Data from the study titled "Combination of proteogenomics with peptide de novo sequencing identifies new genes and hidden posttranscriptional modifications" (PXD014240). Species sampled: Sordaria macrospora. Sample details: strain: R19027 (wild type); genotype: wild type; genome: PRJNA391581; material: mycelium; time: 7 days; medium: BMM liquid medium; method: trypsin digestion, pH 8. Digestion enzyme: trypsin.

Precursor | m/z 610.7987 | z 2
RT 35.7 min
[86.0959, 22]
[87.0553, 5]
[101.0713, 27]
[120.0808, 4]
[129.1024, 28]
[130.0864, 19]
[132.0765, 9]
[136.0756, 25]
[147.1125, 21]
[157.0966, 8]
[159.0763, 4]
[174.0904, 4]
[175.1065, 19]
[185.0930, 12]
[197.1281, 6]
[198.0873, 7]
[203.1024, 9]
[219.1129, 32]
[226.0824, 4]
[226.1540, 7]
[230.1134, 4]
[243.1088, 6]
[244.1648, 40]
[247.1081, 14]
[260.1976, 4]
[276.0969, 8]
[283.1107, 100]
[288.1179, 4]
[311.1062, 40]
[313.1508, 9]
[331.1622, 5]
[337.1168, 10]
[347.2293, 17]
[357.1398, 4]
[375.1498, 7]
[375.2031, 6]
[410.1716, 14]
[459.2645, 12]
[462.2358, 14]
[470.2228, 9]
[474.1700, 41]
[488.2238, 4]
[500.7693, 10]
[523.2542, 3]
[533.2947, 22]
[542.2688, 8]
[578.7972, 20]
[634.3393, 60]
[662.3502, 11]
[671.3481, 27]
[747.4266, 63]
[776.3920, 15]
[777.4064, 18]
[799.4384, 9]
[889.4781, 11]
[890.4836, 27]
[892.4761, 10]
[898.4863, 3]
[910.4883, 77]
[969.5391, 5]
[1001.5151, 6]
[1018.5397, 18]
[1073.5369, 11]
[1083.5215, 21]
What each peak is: 147.1125 y(1) | 260.1976 y(2) | 347.2293 y(3) | 533.2947 y(5) | 634.3393 y(6) | 747.4266 y(7) | 910.4883 y(8) | 311.1062 b(2) | 474.1700 b(3) | 129.1024 y(1)-H2O | 130.0864 y(1)-NH3 | 892.4761 y(8)-H2O | 247.1081 b(2)-CH4SO | 410.1716 b(3)-CH4SO | 523.2542 b(4)-CH4SO | 283.1107 a(2) | 578.7972 p-CH4SO++ | 159.0763 int(TG) | 288.1179 int(TGE) | 375.1498 int(TGES) | 86.0959 immonium L/I | 136.0756 immonium Y
Peptide: M[+15.9949]YYITGESIK
Reliability: 99%
PTMs: oxidation on M1
Elemental formula: C55H85N11O18S
Precursor error: +2.8 ppm
Explained intensity: 56%
Protein's organism: Sordaria macrospora
Observed mass: 1219.583 Da
Residues whose order the peaks leave open: M1-Y2, G6-E7